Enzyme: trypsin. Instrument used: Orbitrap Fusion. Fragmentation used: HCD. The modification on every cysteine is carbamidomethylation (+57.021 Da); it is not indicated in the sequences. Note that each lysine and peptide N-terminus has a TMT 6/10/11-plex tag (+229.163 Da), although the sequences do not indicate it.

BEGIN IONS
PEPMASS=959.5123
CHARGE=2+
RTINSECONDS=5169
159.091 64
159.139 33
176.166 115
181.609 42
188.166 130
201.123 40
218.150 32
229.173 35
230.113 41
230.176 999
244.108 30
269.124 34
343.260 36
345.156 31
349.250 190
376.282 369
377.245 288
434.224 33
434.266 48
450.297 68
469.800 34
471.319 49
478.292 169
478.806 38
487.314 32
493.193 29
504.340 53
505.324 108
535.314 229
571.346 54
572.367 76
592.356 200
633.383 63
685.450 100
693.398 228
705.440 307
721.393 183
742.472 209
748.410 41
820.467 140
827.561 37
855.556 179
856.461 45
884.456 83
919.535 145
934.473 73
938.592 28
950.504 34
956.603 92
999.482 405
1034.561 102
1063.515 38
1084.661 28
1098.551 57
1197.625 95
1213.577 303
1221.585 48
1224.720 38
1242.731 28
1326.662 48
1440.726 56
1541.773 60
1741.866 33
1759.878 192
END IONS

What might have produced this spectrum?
{"FTGWYDVDLSEK": "99%"}

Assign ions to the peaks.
{"y1": 376.282, "y2": 505.324, "y3": 592.356, "y4": 705.440, "y5": 820.467, "y6": 919.535, "y7": 1034.561, "y8": 1197.625, "y10": 1440.726, "y11": 1541.773, "b1": 377.245, "b2": 478.292, "b3": 535.314, "b4": 721.393, "b5": 884.456, "b6": 999.482, "b7": 1098.551, "b8": 1213.577, "b9": 1326.662, "y2-18": 487.314, "a1": 349.250, "a2": 450.297, "a4": 693.398, "a5": 856.461, "precursor-18(2+)": 950.504, "int. LS": 201.123, "int. GW": 244.108, "int. TGW": 345.156, "int. YDVD": 493.193, "immonium W": 159.091}